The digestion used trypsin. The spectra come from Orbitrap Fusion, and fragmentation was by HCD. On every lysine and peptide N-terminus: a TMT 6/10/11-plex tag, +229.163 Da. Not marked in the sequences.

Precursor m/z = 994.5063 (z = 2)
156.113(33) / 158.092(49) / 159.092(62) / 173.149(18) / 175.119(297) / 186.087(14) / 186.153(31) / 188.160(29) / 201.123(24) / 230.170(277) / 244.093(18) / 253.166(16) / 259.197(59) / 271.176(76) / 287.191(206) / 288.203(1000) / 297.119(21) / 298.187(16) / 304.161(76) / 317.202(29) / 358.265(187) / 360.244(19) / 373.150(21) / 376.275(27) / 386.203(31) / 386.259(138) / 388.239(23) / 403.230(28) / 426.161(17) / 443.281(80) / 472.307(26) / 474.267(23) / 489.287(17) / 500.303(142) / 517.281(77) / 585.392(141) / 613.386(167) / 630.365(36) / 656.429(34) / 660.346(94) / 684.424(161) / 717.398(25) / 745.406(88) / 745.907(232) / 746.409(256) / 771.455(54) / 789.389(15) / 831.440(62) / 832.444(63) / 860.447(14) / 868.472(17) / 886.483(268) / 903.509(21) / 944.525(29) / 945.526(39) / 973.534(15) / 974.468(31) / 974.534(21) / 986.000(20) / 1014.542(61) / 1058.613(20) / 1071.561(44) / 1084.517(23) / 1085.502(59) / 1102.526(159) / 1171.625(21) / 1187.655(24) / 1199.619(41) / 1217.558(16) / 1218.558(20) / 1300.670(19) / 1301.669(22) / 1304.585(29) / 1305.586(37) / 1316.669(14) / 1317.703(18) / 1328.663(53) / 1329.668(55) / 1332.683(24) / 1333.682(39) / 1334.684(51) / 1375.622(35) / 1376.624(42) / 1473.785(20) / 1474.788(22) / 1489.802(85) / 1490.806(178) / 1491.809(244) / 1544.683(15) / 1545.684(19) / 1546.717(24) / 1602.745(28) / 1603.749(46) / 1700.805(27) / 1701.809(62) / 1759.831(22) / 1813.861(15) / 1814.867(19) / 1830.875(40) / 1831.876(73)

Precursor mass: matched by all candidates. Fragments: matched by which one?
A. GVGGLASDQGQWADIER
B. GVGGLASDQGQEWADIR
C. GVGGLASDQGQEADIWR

GVGGLASDQGQEWADIR, labeled B. Looking at matched b and y ions, we get 22 for A, 26 for B and 23 for C.

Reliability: 99%
Peak assignments: 158.092 = y1-NH3+, 159.092 = imm(W), 175.119 = y1+, 186.087 = internal QG, 230.170 = cleaved tag, 244.093 = internal DQ, 259.197 = a1+, 271.176 = y2-NH3+, 287.191 = b1+, 288.203 = y2+, 358.265 = a2+, 373.150 = internal WAD, 386.203 = y3-NH3+, 386.259 = b2+, 403.230 = y3+, 443.281 = b3+, 472.307 = a4+, 474.267 = y4+, 500.303 = b4+, 585.392 = a5+, 613.386 = b5+, 656.429 = a6+, 660.346 = y5+, 684.424 = b6+, 771.455 = b7+, 789.389 = y6+, 868.472 = b8-H2O+, 886.483 = b8+, 974.468 = y8+, 986.000 = precursor-NH3++, 1014.542 = b9+, 1071.561 = b10+, 1084.517 = y9-H2O+, 1085.502 = y9-NH3+, 1102.526 = y9+, 1171.625 = a11+, 1199.619 = b11+, 1217.558 = y10+, 1218.558 = y10+ M+1, 1300.670 = a12+, 1301.669 = a12+ M+1, 1304.585 = y11+, 1305.586 = y11+ M+1, 1328.663 = b12+, 1329.668 = b12+ M+1, 1375.622 = y12+, 1376.624 = y12+ M+1, 1602.745 = y15+, 1603.749 = y15+ M+1, 1700.805 = b15+, 1701.809 = y16+